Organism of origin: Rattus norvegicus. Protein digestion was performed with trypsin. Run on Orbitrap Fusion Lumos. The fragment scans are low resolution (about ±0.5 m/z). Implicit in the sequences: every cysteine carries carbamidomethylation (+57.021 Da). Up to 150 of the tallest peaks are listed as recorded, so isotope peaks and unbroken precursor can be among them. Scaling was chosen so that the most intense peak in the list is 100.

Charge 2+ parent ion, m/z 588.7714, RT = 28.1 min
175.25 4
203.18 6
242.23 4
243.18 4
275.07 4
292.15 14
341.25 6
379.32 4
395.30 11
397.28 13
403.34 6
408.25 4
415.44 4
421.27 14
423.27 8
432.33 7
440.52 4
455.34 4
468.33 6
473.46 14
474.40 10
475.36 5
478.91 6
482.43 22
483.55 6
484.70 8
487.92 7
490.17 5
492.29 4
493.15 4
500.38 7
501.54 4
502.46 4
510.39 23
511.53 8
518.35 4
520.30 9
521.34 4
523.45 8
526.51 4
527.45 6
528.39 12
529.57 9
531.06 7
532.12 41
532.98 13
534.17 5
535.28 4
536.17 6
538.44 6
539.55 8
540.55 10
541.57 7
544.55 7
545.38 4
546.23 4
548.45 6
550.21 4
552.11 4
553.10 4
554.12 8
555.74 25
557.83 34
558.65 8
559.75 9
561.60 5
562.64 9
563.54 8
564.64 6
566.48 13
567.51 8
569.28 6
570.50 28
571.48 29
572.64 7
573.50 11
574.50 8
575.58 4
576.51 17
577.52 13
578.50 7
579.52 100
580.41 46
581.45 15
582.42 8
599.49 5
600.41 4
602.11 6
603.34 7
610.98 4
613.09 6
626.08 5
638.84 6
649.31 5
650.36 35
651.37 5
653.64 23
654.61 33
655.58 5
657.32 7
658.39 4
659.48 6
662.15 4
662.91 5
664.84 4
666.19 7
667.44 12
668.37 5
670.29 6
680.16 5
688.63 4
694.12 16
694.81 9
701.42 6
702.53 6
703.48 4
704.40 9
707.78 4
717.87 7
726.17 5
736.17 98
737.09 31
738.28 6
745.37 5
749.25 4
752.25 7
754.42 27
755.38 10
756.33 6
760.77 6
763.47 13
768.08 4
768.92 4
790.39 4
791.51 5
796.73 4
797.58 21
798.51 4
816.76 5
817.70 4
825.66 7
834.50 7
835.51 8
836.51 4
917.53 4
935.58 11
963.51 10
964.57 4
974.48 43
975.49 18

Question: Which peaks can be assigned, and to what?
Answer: {"175.25": "a2", "203.18": "b2", "242.23": "b3-H2O", "395.30": "a4", "421.27": "y3", "423.27": "b4", "492.29": "b5-H2O", "510.39": "b5", "511.53": "b5 isotope", "520.30": "y4", "579.52": "parent-H2O++", "657.32": "b6", "658.39": "b6 isotope", "667.44": "y5", "668.37": "y5 isotope", "754.42": "y6", "755.38": "y6 isotope", "917.53": "y7", "974.48": "y8", "975.49": "y8 isotope"}

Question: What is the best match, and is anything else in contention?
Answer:
#1 TTGYSFVNCK	0.99

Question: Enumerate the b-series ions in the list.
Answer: b2, b4, b5 and b6.